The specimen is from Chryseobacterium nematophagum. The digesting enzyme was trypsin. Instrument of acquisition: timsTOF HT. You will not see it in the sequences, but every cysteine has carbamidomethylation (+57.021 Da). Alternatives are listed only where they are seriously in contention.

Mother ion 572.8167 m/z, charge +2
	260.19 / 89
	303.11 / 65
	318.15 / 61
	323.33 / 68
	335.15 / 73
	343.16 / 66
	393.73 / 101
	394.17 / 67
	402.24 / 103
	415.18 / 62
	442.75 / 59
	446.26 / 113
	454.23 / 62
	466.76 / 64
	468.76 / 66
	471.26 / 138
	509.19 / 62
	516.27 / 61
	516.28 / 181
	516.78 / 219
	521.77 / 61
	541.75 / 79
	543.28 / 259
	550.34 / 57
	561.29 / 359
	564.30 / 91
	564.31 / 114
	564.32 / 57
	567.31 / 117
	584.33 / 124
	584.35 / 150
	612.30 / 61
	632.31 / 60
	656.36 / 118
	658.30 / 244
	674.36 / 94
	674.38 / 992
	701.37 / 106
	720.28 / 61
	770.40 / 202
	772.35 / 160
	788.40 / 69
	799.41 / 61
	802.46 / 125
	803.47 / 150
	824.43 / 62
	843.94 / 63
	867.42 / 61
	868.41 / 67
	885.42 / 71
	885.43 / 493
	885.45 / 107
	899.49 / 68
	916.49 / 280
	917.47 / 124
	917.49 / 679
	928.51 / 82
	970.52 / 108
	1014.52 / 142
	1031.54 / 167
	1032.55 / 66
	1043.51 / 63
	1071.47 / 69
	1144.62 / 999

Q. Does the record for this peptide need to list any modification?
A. No, there is none to report.

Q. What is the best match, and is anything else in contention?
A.
* LNDKIDADLK, 99%

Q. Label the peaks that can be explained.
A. 260.19 -> y2+ | 343.16 -> b3+ | 415.18 -> internal IDAD | 446.26 -> y4+ | 454.23 -> b4-NH3+ | 471.26 -> b4+ | 516.28 -> y9++ | 516.78 -> y9++ M+1 | 543.28 -> y5-H2O+ | 561.29 -> y5+ | 564.30 -> parent-NH3++ | 567.31 -> b5-NH3+ | 584.35 -> b5+ | 656.36 -> y6-H2O+ | 674.38 -> y6+ | 770.40 -> b7+ | 802.46 -> y7+ | 867.42 -> b8-H2O+ | 868.41 -> b8-NH3+ | 885.43 -> b8+ | 899.49 -> y8-H2O+ | 917.49 -> y8+ | 1014.52 -> y9-NH3+ | 1031.54 -> y9+ | 1144.62 -> parent+

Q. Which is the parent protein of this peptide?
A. Hemin ABC transporter substrate-binding protein (D1632_13135, A0A3M7L7H0), residues 154 to 163; number of other genes with the same peptide: 1.

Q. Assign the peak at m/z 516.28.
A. m/z 516.28 is assigned as y9++, that is, the last 9 residues (NDKIDADLK), charge 2+.

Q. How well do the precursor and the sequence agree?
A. The error is +4.6 ppm, given a calculated m/z of 572.8141.

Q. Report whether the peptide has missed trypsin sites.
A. It contains 1, located after K4.